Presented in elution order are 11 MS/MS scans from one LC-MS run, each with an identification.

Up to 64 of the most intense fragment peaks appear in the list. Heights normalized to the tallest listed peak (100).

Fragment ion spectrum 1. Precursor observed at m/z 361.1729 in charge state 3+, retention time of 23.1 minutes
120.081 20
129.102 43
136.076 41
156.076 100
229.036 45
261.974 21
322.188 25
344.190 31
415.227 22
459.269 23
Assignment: KASGANYSFH - fairly high, 90%
Peak annotations:
mz,ion
156.076,y1+
136.076,Imm-Y
344.190,b4+
415.227,b5+
120.081,Imm-F

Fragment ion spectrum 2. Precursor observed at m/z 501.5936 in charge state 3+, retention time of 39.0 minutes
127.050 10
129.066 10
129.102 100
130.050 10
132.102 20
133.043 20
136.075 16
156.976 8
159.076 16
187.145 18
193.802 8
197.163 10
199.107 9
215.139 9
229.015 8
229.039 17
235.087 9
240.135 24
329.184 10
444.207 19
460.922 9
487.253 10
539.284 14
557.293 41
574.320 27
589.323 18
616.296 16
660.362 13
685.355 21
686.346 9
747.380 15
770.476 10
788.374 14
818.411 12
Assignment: KEEGLQASAEKAEL - high, 99%
Peak annotations:
mz,ion
557.293,b5+
240.135,b2-H2O+
685.355,b6+
132.102,y1+
444.207,b4+
589.323,y5+
747.380,y7+
539.284,b5-H2O+
660.362,y6+
818.411,y8+
329.184,int AEK
686.346,b13++

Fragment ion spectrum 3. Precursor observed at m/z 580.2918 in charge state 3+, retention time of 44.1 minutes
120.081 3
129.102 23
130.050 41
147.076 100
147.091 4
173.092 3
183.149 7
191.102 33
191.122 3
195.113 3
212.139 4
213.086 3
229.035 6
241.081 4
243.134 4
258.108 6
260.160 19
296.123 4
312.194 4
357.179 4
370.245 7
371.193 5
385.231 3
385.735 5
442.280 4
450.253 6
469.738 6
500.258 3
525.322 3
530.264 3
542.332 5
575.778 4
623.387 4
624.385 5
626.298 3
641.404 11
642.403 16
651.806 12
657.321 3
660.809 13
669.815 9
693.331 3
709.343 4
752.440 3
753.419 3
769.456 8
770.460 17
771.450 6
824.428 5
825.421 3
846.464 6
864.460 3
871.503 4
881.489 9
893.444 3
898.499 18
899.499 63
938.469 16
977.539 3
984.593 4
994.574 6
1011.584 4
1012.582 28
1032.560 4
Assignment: KSHSSPSLNPDTSPITA - fairly high, 90%
Peak annotations:
mz,ion
191.102,y2+
938.469,b9+
660.809,b13-H2O++
669.815,b13++
469.738,b9++
824.428,b8+
575.778,b11++
709.343,b14-H2O++
693.331,b7-H2O+
626.298,b12++
825.421,b16++
173.092,y2-H2O+

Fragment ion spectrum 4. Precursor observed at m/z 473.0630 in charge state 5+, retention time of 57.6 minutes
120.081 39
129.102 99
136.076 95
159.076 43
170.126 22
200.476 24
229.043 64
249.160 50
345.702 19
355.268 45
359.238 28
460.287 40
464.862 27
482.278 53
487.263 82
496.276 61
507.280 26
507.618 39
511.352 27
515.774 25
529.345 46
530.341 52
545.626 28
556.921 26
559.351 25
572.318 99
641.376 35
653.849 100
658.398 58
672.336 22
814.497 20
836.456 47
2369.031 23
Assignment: KLLVGSEDYGRDLTGVQNLRK - fairly high, 90%
Peak annotations:
mz,ion
572.318,y10++
129.102,y1-H2O+
136.076,Imm-Y
658.398,y5+
530.341,y4+
355.268,b3+
507.618,y13+++ isotope
641.376,y5-NH3+
545.626,y14+++
511.352,b5+
507.280,y13+++
814.497,y7+

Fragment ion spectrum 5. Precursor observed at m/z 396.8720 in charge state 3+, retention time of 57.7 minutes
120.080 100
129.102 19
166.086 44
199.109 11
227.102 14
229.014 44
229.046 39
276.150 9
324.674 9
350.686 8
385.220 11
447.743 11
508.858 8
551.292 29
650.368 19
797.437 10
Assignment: KVEGHVFPEF - high, 99%
Peak annotations:
mz,ion
120.080,Imm-F
166.086,y1+
551.292,b5+
650.368,b6+
227.102,int PE
447.743,b8++
199.109,b4-NH3++
797.437,b7+
276.150,b5++

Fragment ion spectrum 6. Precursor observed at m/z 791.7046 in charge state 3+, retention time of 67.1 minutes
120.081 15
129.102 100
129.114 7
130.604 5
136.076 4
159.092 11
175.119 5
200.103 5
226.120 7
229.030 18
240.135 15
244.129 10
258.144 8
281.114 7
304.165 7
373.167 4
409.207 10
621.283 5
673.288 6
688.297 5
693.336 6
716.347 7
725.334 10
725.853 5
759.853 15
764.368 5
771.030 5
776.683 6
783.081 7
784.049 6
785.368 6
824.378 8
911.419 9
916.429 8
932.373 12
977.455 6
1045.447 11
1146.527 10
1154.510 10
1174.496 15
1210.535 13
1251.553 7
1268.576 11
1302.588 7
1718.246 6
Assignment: KEDAVSFAEKNGWSYDIEER - fairly high, 90%
Peak annotations:
mz,ion
120.081,Imm-F
240.135,b2-H2O+
159.092,Imm-W
1268.576,y10+
1154.510,y9+
911.419,y7+
258.144,b2+
824.378,y6+
304.165,y2+
129.114,Imm-R
977.455,b9+
175.119,y1+
136.076,Imm-Y
373.167,b3+

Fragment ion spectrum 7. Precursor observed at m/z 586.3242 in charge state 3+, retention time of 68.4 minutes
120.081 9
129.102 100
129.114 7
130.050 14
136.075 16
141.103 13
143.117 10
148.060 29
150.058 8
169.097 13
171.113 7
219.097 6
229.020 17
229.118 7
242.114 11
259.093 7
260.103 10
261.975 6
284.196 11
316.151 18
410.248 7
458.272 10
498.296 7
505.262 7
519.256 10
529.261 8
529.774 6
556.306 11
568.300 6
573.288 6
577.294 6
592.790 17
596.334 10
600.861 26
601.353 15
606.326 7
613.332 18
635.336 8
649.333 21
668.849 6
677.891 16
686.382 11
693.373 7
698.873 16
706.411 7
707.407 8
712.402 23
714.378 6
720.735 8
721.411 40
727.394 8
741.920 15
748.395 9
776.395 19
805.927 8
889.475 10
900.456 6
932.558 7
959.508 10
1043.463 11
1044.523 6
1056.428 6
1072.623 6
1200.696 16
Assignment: KLGQYIRLVEPGSPAE - fairly high, 90%
Peak annotations:
mz,ion
721.411,b13++
148.060,y1+
600.861,b10++
712.402,b13-H2O++
316.151,y3+
677.891,b12++
1200.696,b10+
136.075,Imm-Y
130.050,y1-H2O+
141.103,b3-H2O++
686.382,b6-NH3+
242.114,int PGS
519.256,y10-NH3++
805.927,y15-H2O++
129.114,Imm-R
219.097,y2+

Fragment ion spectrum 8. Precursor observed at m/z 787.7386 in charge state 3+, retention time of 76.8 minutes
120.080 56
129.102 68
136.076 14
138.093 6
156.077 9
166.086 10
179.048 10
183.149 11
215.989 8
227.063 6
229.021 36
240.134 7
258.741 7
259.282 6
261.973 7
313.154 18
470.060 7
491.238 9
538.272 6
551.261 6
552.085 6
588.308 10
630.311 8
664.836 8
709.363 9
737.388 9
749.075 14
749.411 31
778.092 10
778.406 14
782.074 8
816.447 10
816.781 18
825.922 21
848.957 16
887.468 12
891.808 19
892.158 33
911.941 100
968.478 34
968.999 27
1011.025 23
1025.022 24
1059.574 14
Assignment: KYRQQGRNYIVEDGDIIFF - fairly high, 90%
Peak annotations:
mz,ion
911.941,b15++
120.080,Imm-F
968.478,b16++
1025.022,b17++
825.922,b13++
313.154,y2+
136.076,Imm-Y
166.086,y1+
491.238,int GRNY
782.074,p-NH3+++

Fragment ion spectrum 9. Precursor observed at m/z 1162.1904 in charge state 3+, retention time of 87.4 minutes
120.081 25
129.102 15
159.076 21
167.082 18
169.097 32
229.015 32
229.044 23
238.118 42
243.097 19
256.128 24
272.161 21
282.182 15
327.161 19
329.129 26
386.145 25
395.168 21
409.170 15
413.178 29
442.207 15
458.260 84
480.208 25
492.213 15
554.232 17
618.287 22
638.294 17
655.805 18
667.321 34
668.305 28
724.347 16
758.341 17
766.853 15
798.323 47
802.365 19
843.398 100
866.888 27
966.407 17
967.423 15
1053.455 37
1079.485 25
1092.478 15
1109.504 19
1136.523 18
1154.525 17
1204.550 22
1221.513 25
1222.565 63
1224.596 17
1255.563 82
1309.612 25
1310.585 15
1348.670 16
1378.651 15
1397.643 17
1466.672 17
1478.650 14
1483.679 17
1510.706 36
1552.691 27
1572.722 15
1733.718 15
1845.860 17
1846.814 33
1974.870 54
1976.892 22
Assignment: (+42.01)-AEPSAATQSHSISSSSFGAEPSAPGGGGSPGAC(+57.02)PALGT - fairly high, 90%
Peak annotations:
mz,ion
843.398,y9+
458.260,y5+
1255.563,y15+
1222.565,b12+
1974.870,b20+
238.118,int PSA-H2O
1510.706,y18+
169.097,int AP
413.178,int PGGGGS
1552.691,b16-H2O+
329.129,int AC(+57.02)P
120.081,Imm-F
1309.612,b13+
480.208,b5-H2O+
256.128,int PSA
618.287,y6+
1204.550,b12-H2O+
159.076,y2-H2O+
272.161,y3-H2O+
243.097,b2+
1109.504,b11+
1845.860,b19+
1483.679,b15+
1378.651,b14-H2O+
282.182,int PAL
1092.478,b11-NH3+
409.170,b4-H2O+

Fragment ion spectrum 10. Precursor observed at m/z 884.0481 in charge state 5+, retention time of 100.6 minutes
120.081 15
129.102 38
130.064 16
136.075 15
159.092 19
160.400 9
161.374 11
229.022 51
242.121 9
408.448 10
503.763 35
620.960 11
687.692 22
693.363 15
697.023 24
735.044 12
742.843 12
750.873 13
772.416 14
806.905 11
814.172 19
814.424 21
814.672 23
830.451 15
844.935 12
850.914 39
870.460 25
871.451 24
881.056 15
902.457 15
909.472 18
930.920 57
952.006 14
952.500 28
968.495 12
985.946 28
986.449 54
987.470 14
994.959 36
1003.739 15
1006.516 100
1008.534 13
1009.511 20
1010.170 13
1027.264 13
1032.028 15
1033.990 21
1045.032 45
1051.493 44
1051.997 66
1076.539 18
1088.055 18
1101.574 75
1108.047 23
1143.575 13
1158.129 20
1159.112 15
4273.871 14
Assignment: KIEQKYDADLENKLVDWIILQC(+57.02)AEDIEHPPPGRAHFQ - fairly high, 90%
Peak annotations:
mz,ion
1006.516,y9+
1101.574,b18++
1051.997,y18++ isotope
930.920,y16++
986.449,y17-NH3++
1045.032,b17++
1051.493,y18++
850.914,y15++
994.959,y17++
503.763,y9++
985.946,y17-H2O++
952.500,b16++ isotope
697.023,b17+++
1108.047,y19++
1158.129,b19++
159.092,Imm-W
909.472,y8+
136.075,Imm-Y
120.081,Imm-F
693.363,y12++
952.006,b16++
772.416,b19+++
1143.575,y10+
750.873,y13++
844.935,b14++
620.960,y16+++

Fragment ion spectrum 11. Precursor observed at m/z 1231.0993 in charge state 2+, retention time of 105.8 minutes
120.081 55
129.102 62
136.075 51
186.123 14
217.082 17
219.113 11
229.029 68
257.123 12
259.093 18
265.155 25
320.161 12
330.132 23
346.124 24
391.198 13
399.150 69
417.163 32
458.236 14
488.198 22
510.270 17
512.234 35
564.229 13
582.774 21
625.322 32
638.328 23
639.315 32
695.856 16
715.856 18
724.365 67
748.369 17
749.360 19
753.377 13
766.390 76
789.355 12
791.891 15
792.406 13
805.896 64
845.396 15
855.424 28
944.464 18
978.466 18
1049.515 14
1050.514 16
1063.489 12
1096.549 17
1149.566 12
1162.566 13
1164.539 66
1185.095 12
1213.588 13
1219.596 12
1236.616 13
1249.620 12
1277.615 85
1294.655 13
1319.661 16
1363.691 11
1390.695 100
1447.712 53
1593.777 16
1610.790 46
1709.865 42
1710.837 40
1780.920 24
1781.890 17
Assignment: KAFYQQPDADIIGYVASEEAFV - high, 99%
Peak annotations:
mz,ion
1390.695,b12+
1277.615,b11+
766.390,b6+
399.150,int PDAD
724.365,b13++
1164.539,b10+
805.896,b14++
120.081,Imm-F
1447.712,b13+
136.075,Imm-Y
1610.790,b14+
1709.865,b15+
512.234,int PDADI
625.322,int PDADII
417.163,int ASEE
639.315,b11++
855.424,b15++
265.155,y2+
1780.920,b16+
346.124,int SEE
638.328,b5+
330.132,int EEA
749.360,b6-NH3+
259.093,int EE
715.856,b13-NH3++
978.466,b8+
748.369,b6-H2O+
217.082,int SE
510.270,b4+
1050.514,b9+ isotope
695.856,b12++
1593.777,b14-NH3+
1049.515,b9+
391.198,int GYVA
1249.620,a11+
1063.489,b19++
320.161,int GYV
257.123,int QQ
219.113,int AF

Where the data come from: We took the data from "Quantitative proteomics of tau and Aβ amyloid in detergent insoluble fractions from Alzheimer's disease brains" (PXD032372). Species: Homo sapiens. Recorded for this sample: material: frontal cortex; clinical group: Alzheimer's disease. Digestion protease: Lys-N. Fragmentation by HCD; spectra measured on Orbitrap Eclipse.